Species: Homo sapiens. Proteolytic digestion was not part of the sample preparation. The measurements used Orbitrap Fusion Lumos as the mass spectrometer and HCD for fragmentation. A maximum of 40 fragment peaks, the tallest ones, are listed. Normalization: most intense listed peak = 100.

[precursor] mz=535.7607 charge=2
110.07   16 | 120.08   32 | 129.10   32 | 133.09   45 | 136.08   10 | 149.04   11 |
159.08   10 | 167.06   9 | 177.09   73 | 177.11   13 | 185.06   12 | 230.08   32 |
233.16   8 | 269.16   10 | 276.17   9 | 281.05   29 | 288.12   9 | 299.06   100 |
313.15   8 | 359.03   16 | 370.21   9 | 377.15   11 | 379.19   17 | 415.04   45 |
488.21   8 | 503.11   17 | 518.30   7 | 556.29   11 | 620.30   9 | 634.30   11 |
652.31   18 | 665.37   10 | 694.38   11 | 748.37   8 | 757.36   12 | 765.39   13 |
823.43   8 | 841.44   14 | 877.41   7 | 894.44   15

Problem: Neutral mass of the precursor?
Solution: 1069.507 Da, obtained as 2 × (m/z − 1.00728).

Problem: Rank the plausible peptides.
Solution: DNFKFLESA
Conf.: 99%

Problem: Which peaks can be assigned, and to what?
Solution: 120.08 [immonium F], 159.08 [y2-H2O], 177.09 [y2], 230.08 [b2], 288.12 [y3-H2O], 377.15 [b3], 488.21 [b4-NH3], 518.30 [internal KFLE], 634.30 [b5-H2O], 652.31 [b5], 694.38 [y6], 748.37 [b6-NH3], 765.39 [b6], 841.44 [y7], 877.41 [b7-NH3], 894.44 [b7]

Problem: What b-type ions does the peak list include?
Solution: b2, b3, b5, b6 and b7.

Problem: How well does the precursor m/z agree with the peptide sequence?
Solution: That is an error of -1.1 ppm, since the calculated m/z is 535.7613.

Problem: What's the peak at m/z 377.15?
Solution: The signal at m/z 377.15 is annotated b3: the first 3 residues (DNF), charge 1+.

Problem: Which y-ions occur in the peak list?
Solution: y2, y6 and y7.